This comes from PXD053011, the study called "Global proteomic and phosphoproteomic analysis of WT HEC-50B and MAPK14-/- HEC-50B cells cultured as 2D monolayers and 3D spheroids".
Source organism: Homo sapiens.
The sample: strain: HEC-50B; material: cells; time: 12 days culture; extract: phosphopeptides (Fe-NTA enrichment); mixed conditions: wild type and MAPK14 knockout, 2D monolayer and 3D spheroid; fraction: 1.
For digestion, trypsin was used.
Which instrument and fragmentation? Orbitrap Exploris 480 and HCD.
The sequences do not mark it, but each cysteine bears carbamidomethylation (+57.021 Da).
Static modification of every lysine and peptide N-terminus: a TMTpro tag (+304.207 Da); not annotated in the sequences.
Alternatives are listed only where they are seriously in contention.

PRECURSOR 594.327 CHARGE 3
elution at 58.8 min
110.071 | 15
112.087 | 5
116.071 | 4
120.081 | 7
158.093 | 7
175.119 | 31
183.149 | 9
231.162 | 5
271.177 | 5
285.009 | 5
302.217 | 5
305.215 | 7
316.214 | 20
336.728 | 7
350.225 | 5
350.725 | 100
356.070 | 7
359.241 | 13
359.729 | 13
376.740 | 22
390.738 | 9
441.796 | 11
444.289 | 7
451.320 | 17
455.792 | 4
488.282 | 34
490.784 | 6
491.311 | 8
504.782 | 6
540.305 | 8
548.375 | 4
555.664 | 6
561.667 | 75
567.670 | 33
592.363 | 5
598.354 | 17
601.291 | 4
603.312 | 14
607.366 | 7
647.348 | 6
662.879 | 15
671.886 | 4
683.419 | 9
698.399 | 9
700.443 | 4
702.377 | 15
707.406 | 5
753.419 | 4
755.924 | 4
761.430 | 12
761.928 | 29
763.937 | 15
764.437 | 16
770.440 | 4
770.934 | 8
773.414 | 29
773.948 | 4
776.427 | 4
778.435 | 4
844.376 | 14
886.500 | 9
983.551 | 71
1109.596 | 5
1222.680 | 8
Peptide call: RLGS[Phospho]PLAVDEALR [very high]
PTMs: phosphorylation on S4
Monoisotopic mass: 1779.9569 Da
Share of listed intensity explained: 61%
Backbone bonds with an ion: 10 of 12
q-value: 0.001
Taxon: Homo sapiens
Termini: one end was not made by the enzyme
Residues whose order the peaks leave open: L2-G3, A11-L12
Peak annotations: imm(R-NH3) at 112.087 | y1-NH3+ at 158.093 | y1+ at 175.119 | b1++ at 231.162 | y2-NH3+ at 271.177 | tag ion at 305.215 | b3++ at 316.214 | b4-H3PO4++ at 350.725 | y3+ at 359.241 | b6-H3PO4++ at 455.792 | y4+ at 488.282 | b7-H3PO4++ at 491.311 | b6++ at 504.782 | b7++ at 540.305 | p-H3PO4+++ at 561.667 | b9-H3PO4++ at 598.354 | y5+ at 603.312 | b9++ at 647.348 | b10-H3PO4++ at 662.879 | b11-H3PO4++ at 698.399 | b4-H3PO4+ at 700.443 | y6+ at 702.377 | y7+ at 773.414 | y8+ at 886.500 | y9+ at 983.551 | y11-H3PO4+ at 1109.596 | y12-H3PO4+ at 1222.680